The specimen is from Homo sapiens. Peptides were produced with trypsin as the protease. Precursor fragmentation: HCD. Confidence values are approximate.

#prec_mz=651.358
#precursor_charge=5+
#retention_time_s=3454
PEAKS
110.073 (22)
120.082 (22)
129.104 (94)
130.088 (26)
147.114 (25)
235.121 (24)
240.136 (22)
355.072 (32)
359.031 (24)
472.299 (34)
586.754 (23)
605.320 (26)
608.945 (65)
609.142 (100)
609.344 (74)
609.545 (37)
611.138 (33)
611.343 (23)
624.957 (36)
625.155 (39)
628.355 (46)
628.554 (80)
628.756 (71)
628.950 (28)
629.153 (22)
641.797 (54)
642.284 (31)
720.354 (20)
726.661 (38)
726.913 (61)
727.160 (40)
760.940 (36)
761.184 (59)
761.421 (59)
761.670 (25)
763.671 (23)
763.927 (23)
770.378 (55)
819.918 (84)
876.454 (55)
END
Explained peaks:
147.114 y1
605.320 y5
720.354 y6
770.378 y12 2+
819.918 y13 2+
876.454 y14 2+
608.945 y26 5+
628.355 y27 5+
129.104 y1-H2O
130.088 y1-NH3
110.073 Imm-H
609.142 y26 5+ iso1
609.344 y26 5+ iso2
609.545 y26 5+ iso3
628.554 y27 5+ iso1
628.756 y27 5+ iso2
Likeliest peptide: DPHGLRVVVVTAEKIVHRYYSLDELSEK (prob. 0.60)
Observed mass: 3251.754 Da